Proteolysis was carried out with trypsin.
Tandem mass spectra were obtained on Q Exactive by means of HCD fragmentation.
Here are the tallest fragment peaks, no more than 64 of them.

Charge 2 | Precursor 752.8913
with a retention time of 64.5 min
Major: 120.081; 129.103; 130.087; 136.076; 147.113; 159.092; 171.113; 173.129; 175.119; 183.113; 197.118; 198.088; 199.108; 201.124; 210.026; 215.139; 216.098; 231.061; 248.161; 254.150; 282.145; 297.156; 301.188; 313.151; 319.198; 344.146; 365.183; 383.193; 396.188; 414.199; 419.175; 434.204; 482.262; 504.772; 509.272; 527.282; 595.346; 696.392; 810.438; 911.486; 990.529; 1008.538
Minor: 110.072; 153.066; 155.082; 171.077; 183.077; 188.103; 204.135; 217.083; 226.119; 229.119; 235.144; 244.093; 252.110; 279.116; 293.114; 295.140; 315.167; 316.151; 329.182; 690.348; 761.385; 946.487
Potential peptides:
- [Gln->pyro-Glu]-QAVTNPTNTLYATK, very high, 99%
Modifications: cyclisation to pyroglutamate on the N-terminus; Error: +7.4 ppm; Backbone bonds with an ion: 12 of 13; Observed mass: 1503.768 Da
Fragment annotation: y1-H2O+ 129.103, y1-NH3+ 130.087, immonium Y 136.076, y1+ 147.113, a2+ 155.082, int. AV 171.113, int. VT-CO 173.129, b2+ 183.077, int. VT-H2O 183.113, int. TN-CO 188.103, int. TN-H2O 198.088, int. PT 199.108, int. VT 201.124, int. TL 215.139, int. TN 216.098, y2+ 248.161, a3+ 254.150, b3+ 282.145, int. TNP-H2O 295.140, int. VTN-H2O 297.156, y3-H2O+ 301.188, int. TNP 313.151, int. VTN 315.167, y3+ 319.198, int. NTL 329.182, b4-H2O+ 365.183, b4+ 383.193, int. TNPT 414.199, y4+ 482.262, y9++ 504.772, int. PTNTL 527.282, y5+ 595.346, int. PTNTLY 690.348, y6+ 696.392, y7+ 810.438, y8+ 911.486, y9-H2O+ 990.529, y9+ 1008.538